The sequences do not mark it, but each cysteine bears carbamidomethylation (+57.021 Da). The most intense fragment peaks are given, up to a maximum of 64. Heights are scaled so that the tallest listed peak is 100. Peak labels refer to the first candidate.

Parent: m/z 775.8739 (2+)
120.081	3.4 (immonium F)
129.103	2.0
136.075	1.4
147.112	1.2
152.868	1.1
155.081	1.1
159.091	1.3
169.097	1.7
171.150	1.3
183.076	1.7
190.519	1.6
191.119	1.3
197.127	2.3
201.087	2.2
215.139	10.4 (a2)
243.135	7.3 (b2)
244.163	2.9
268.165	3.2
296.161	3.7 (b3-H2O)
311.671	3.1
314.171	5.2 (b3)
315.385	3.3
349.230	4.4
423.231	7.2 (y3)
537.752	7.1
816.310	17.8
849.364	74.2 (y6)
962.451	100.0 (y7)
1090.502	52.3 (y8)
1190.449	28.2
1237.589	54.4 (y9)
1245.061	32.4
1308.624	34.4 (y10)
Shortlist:
- ELAFQICHEFTR [high]
Elemental formula: C69H103N19O20S
Calculated monoisotopic mass: 1549.7347 Da
Precursor error: -1.0 ppm
Share of listed intensity explained: 74%
Backbone bonds with an ion: 6 of 11
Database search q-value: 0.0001
Order taken from the database: E1-L2, C7-E9, F10-R12

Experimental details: The origin of the sample is Chlamydomonas reinhardtii. Cells disrupted with glass beads; membrane-enriched pellet solubilized in SDS/Laemmli, stacked in NuPAGE gel, in-gel trypsin digestion; nanoLC-MS/MS on a C18 column with 120-min gradient, Q Exactive HF, label-free. Sample details: material: cells, membrane-enriched pellet; treatment: control (UV-B blocked); time: 16 h; medium: High Salt Medium. Digested with trypsin. Instrument used: Q Exactive HF.